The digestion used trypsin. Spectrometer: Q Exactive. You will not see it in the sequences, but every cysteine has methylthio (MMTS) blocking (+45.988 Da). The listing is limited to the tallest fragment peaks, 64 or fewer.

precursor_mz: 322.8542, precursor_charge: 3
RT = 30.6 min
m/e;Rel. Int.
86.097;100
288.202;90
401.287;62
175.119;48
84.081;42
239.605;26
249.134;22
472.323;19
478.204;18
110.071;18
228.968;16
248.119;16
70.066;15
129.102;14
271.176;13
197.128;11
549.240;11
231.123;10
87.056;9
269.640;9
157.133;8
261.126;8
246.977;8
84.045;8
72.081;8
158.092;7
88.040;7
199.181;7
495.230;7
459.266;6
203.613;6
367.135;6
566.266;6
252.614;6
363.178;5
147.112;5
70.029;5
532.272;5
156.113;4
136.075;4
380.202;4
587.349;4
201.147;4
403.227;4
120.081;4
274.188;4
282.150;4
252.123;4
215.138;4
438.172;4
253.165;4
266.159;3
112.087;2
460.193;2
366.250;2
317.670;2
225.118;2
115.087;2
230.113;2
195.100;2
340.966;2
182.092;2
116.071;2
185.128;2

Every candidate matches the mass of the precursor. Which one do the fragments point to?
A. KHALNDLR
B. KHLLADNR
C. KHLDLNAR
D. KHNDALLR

Option D: KHNDALLR.

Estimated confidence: 0.99
Peak assignments: 86.097 [imm. L/I], 288.202 [y2], 401.287 [y3], 175.119 [y1], 84.081 [imm. K-NH3], 239.605 [b4-NH3^2], 249.134 [b2-NH3], 472.323 [y4], 478.204 [b4-NH3], 110.071 [imm. H], 248.119 [b4^2], 271.176 [y2-NH3], 549.240 [b5-NH3], 87.056 [imm. N], 157.133 [int. AL-CO], 158.092 [y1-NH3], 88.040 [imm. D], 495.230 [b4], 367.135 [int. HND], 566.266 [b5], 363.178 [b3-NH3], 380.202 [b3], 587.349 [y5], 201.147 [y3^2], 438.172 [int. HNDA], 266.159 [b2], 112.087 [imm. R-NH3], 182.092 [b3-NH3^2], 185.128 [int. AL]